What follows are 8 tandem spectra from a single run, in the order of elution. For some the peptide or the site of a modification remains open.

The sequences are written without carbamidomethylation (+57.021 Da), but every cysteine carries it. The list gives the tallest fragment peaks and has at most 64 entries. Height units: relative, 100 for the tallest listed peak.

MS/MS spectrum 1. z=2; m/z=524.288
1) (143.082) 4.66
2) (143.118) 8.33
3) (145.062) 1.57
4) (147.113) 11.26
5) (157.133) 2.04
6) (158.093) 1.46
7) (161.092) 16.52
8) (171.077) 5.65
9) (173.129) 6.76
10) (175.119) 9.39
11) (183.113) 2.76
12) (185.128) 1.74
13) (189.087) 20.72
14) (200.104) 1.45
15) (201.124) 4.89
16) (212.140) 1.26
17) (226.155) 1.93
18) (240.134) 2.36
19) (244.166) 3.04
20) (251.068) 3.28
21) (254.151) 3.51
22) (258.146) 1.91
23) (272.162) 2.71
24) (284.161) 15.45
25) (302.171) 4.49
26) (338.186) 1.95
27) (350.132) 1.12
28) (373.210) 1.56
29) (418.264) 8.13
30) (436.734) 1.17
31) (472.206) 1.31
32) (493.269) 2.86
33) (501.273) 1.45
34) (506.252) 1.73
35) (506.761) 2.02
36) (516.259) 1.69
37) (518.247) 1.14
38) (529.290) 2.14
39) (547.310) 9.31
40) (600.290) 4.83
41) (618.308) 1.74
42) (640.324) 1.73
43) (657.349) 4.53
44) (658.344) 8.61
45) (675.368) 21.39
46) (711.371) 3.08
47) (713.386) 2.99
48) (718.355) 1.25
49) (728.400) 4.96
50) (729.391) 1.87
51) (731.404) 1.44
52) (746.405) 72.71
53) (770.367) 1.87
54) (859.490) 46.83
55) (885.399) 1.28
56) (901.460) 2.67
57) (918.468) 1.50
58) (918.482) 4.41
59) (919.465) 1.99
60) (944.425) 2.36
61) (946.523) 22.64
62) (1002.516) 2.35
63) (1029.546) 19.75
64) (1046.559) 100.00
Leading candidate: TSLAQEK[Methyl]EK
Est. probability: 75%
Next best: TSLAQEKE[Methyl]K - 10%
Organism: Homo sapiens
Ions assigned, assuming the first:
* 147.113 = y1
* 157.133 = int. LA-28
* 161.092 = a2
* 171.077 = b2-18
* 173.129 = int. SL-28
* 183.113 = int. SL-18
* 185.128 = int. LA
* 189.087 = b2
* 200.104 = int. AQ
* 201.124 = int. SL
* 244.166 = int. EK[Methyl]-28
* 254.151 = int. EK[Methyl]-18
* 258.146 = y2-18
* 272.162 = int. EK[Methyl]
* 284.161 = b3-18
* 302.171 = b3
* 338.186 = y5^2
* 373.210 = b4
* 418.264 = y3
* 501.273 = b5
* 547.310 = y4
* 657.349 = y5-18
* 658.344 = y5-17
* 675.368 = y5
* 728.400 = y6-18
* 746.405 = y6
* 859.490 = y7
* 901.460 = b8
* 946.523 = y8

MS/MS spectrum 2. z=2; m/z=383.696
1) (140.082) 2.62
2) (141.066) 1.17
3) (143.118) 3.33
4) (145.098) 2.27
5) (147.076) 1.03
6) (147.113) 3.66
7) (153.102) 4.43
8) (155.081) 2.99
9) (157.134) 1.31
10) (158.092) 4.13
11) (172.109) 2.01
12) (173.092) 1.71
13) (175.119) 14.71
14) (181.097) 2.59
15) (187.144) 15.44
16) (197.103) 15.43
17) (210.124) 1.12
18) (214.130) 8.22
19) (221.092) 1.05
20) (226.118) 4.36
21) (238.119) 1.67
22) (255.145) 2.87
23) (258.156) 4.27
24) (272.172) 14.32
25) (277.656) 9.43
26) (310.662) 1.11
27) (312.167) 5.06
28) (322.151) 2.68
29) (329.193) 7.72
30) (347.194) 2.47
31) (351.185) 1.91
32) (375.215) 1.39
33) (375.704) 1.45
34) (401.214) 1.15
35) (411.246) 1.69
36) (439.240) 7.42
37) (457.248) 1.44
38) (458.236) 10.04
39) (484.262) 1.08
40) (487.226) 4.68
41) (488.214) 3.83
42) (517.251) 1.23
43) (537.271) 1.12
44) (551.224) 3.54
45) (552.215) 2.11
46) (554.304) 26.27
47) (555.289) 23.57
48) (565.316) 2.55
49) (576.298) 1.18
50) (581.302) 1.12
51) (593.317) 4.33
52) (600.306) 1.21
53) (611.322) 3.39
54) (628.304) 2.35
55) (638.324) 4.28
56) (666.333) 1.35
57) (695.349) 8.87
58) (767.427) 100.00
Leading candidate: AGT[Dehydrated]PGEPR
Est. probability: 90%
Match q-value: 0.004 | Organism: Homo sapiens
Ions assigned:
* 158.092 = y1-17
* 175.119 = y1
* 238.119 = int. GT[Dehydrated]P
* 255.145 = y2-17
* 272.172 = y2
* 310.662 = y6-18^2
* 401.214 = y3
* 458.236 = y4
* 555.289 = y5
* 638.324 = y6
* 695.349 = y7

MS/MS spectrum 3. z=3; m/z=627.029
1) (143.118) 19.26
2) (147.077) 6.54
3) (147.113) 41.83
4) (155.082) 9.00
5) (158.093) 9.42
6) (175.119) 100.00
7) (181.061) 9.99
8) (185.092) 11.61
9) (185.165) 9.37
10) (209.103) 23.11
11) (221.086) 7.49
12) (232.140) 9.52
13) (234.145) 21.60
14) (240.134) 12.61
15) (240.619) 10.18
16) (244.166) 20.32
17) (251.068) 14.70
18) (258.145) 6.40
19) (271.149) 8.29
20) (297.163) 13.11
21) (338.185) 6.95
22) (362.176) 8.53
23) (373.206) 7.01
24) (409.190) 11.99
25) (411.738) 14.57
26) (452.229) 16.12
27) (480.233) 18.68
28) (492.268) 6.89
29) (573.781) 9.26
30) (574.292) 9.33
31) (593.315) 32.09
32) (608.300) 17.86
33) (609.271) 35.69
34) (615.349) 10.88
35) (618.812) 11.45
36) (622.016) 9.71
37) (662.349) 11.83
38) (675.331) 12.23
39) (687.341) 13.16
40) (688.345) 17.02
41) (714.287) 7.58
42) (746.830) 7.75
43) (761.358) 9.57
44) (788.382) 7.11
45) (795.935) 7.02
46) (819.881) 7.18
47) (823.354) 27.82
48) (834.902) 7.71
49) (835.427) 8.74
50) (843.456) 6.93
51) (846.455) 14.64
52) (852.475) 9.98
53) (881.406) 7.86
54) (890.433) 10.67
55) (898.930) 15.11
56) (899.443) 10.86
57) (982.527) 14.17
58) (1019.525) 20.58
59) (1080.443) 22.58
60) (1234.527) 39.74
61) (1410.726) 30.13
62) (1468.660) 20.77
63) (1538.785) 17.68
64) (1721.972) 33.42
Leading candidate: RGGNLPARHQVHGPLLR via the M+1 peak
Est. probability: 30%
Ions assigned:
* 158.093 = y1-17
* 175.119 = y1
* 271.149 = b3
* 411.738 = b8^2
* 662.349 = b12^2
* 795.935 = b15^2
* 843.456 = b16-18^2
* 852.475 = b16^2
* 1721.972 = y16

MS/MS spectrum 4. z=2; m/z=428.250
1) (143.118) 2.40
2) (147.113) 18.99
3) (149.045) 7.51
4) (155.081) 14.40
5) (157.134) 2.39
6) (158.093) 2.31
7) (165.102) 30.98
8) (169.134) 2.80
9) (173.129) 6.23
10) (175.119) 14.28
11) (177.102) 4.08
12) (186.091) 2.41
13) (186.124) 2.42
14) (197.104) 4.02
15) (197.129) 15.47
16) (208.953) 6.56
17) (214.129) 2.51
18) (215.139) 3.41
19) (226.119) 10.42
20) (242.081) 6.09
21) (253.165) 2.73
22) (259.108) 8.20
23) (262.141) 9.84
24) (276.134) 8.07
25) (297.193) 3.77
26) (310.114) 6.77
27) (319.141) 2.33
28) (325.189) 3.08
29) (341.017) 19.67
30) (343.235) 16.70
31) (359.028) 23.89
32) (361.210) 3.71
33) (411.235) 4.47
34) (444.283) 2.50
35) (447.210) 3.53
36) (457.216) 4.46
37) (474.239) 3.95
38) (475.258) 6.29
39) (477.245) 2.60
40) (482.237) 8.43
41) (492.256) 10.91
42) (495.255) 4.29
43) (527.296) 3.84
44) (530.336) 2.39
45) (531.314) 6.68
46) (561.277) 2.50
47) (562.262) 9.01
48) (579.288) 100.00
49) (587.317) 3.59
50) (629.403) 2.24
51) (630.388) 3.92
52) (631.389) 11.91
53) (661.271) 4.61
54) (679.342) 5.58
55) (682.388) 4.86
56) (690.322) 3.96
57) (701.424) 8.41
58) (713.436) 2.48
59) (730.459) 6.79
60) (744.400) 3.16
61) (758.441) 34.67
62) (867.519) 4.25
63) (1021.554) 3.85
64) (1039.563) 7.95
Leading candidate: PGAVSTPVK
Est. probability: 99%
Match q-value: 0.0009 | Organism: Homo sapiens
Ions assigned:
* 147.113 = y1
* 155.081 = b2
* 214.129 = y4-17^2
* 226.119 = b3
* 297.193 = a4
* 325.189 = b4
* 343.235 = y3
* 444.283 = y4
* 495.255 = b6-18
* 531.314 = y5
* 630.388 = y6
* 701.424 = y7
* 758.441 = y8

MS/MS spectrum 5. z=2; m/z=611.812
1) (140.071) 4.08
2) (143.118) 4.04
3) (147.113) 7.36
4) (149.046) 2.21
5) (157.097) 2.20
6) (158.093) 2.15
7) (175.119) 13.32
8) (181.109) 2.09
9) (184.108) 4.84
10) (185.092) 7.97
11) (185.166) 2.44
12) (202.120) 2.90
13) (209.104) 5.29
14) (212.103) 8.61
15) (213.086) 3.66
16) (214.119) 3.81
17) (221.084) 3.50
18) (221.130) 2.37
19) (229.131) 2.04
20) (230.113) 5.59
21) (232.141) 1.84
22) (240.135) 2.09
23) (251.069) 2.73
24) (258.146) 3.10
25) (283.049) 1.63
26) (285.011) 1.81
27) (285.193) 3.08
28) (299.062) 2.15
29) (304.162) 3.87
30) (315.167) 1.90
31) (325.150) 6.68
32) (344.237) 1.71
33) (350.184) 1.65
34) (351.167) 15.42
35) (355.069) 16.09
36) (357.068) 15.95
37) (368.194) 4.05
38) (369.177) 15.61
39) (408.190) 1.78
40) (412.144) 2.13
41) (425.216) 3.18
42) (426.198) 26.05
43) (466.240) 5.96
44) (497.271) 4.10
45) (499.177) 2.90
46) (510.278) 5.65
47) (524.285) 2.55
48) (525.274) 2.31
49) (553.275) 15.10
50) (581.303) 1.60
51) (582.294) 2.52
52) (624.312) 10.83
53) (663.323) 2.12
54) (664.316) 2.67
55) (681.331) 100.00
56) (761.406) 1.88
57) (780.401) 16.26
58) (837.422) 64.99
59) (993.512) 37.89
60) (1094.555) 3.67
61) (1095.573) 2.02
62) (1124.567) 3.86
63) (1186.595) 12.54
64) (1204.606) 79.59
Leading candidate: QTK[Formyl]GVGASGSFR
Est. probability: 90%
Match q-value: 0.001 | Organism: Homo sapiens
Ions assigned:
* 157.097 = int. GV
* 158.093 = y1-17
* 175.119 = y1
* 202.120 = a2
* 212.103 = b2-18
* 213.086 = b2-17
* 214.119 = int. K[Formyl]G
* 230.113 = b2
* 240.135 = int. TK[Formyl]-18
* 258.146 = int. TK[Formyl]
* 315.167 = int. TK[Formyl]G
* 368.194 = b3-18
* 369.177 = b3-17
* 425.216 = b4-18
* 426.198 = b4-17
* 466.240 = y4
* 524.285 = b5-18
* 553.275 = y5
* 581.303 = b6-18
* 582.294 = b6-17
* 624.312 = y6
* 663.323 = y7-18
* 681.331 = y7
* 780.401 = y8
* 837.422 = y9
* 993.512 = y10
* 1094.555 = y11

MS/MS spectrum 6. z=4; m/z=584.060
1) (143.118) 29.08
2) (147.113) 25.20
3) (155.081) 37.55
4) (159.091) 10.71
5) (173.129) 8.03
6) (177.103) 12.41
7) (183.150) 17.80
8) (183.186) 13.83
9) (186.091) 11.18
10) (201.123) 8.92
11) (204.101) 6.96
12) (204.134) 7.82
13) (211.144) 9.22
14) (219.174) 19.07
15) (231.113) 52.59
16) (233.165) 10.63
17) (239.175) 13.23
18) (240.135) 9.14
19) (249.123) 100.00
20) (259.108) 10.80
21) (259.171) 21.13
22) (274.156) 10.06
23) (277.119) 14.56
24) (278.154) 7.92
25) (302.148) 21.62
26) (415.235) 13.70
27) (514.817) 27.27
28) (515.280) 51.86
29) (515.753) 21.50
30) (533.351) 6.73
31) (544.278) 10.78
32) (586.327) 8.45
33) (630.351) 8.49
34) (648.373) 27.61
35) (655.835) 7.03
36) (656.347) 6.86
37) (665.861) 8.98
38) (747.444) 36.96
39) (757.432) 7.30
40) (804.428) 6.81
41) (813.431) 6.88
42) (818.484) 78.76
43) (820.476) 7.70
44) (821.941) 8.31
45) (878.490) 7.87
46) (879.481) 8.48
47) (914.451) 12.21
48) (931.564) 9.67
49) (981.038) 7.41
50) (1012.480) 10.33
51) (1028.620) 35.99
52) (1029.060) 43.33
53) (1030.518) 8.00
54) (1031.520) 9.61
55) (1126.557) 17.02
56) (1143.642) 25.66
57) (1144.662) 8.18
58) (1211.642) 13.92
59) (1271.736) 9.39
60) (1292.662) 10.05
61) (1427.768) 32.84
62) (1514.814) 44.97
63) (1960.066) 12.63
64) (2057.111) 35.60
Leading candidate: EFPGFLENQKDPLAVDK[Methyl]IMK
Est. probability: 85%
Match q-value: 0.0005 | Organism: Homo sapiens
Ions assigned:
* 147.113 = y1
* 155.081 = int. PG
* 183.150 = int. PL-28
* 211.144 = int. PL
* 249.123 = a2
* 259.108 = b2-18
* 277.119 = b2
* 278.154 = y2
* 302.148 = int. FPG
* 415.235 = int. PGFL
* 514.817 = y9^2
* 533.351 = y4
* 544.278 = int. PGFLE
* 648.373 = y5
* 747.444 = y6
* 757.432 = y13^2
* 813.431 = y14-17^2
* 818.484 = y7
* 821.941 = y14^2
* 878.490 = y15^2
* 931.564 = y8
* 1028.620 = y9
* 1029.060 = y18^2
* 1143.642 = y10
* 1271.736 = y11
* 1960.066 = y17
* 2057.111 = y18

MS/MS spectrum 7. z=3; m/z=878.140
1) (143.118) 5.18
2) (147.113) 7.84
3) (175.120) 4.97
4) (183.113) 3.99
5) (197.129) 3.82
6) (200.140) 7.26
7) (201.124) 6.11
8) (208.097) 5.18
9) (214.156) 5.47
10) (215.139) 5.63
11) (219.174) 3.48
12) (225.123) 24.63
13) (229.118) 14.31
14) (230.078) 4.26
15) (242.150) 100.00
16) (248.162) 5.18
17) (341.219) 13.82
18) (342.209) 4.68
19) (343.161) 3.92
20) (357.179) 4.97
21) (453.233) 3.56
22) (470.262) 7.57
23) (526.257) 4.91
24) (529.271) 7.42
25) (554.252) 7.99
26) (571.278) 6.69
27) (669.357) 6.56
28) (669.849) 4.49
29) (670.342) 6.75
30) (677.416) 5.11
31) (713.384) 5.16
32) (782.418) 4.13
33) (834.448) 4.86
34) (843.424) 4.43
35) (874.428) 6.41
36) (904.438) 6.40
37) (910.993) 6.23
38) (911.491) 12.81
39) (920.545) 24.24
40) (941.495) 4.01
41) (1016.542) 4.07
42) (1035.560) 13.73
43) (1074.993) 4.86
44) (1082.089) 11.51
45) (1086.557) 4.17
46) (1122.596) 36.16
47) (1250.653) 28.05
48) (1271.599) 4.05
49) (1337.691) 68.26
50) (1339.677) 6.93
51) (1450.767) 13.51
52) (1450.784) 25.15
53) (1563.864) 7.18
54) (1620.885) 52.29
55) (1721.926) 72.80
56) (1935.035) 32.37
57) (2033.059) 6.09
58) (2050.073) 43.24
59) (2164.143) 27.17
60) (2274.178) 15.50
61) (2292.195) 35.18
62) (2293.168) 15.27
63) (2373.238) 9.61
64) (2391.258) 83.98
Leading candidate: LQVELDNVTGLLSQSDSKSSK[Acetyl]LTK
Est. probability: 45%
Next best: LQVELDNVTGLLSQSDSK[Acetyl]SSKLTK - 40%
Organism: Homo sapiens
Ions assigned, assuming the first:
* 143.118 = imm. K(ac)
* 147.113 = y1
* 183.113 = int. VT-18
* 197.129 = int. LT-18
* 201.124 = int. VT
* 214.156 = a2
* 215.139 = int. LT
* 225.123 = b2-17
* 229.118 = int. VE
* 230.078 = int. DN
* 242.150 = b2
* 248.162 = y2
* 341.219 = b3
* 343.161 = int. LDN
* 357.179 = int. QVE
* 453.233 = b4-17
* 470.262 = b4
* 669.357 = y12^2
* 910.993 = y17^2
* 911.491 = b8
* 920.545 = y8
* 1016.542 = y19-18^2
* 1035.560 = y9
* 1082.089 = y20^2
* 1122.596 = y10
* 1250.653 = y11
* 1337.691 = y12
* 1450.767 = y13
* 1563.864 = y14
* 1620.885 = y15
* 1721.926 = y16
* 1935.035 = y18
* 2033.059 = y19-17
* 2050.073 = y19
* 2274.178 = y21-18
* 2292.195 = y21
* 2373.238 = y22-18
* 2391.258 = y22

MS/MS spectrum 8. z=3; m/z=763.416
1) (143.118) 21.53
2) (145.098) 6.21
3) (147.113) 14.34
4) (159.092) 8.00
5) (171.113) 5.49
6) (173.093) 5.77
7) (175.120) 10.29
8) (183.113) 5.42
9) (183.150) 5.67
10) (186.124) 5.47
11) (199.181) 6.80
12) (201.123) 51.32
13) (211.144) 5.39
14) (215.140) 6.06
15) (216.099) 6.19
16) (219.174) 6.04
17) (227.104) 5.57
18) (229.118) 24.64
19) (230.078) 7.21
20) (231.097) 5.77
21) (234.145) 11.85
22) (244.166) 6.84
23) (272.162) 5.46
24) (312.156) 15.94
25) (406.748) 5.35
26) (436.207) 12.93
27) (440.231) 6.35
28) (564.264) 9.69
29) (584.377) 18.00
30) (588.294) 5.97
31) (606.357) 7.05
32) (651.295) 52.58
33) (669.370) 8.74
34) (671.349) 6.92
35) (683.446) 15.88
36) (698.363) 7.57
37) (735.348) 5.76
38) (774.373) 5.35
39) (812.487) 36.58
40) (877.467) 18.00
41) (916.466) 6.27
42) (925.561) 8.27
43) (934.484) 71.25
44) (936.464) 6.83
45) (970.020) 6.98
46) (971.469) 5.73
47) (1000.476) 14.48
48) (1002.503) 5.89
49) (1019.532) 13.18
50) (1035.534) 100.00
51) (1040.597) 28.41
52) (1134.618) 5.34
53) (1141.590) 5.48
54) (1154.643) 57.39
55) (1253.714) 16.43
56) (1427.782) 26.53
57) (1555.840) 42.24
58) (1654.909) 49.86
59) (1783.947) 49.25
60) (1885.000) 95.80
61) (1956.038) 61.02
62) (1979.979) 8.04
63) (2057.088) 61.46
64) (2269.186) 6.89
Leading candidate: VTK[Methyl]LQVELDNVTGLLSQSDSK
Est. probability: 85%
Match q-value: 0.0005 | Organism: Homo sapiens
Ions assigned:
* 143.118 = int. GL-28
* 147.113 = y1
* 171.113 = int. GL
* 183.113 = b2-18
* 201.123 = b2
* 216.099 = int. SQ
* 229.118 = int. VE
* 230.078 = int. DN
* 234.145 = y2
* 244.166 = int. TK[Methyl]
* 272.162 = int. TGL
* 406.748 = b7^2
* 436.207 = y4
* 564.264 = y5
* 584.377 = b5
* 651.295 = y6
* 669.370 = b12-17^2
* 683.446 = b6
* 812.487 = b7
* 877.467 = y8
* 916.466 = y9-18
* 934.484 = y9
* 1019.532 = b19-17^2
* 1035.534 = y10
* 1040.597 = b9
* 1154.643 = b10
* 1253.714 = b11

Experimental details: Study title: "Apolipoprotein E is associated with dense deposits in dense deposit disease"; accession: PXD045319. Taxonomy: Homo sapiens. The study compares the glomerular proteome of two forms of C3 glomerulopathy, dense deposit disease and C3 glomerulonephritis, to explain why deposits appear dense only in dense deposit disease. Glomeruli were laser-microdissected from kidney biopsies of patient cases and controls and analysed by label-free LC-MS/MS. Sample conditions: material: laser-microdissected glomeruli (FFPE kidney biopsy); clinical group: C3 glomerulonephritis. The protein sample was treated with trypsin for digestion.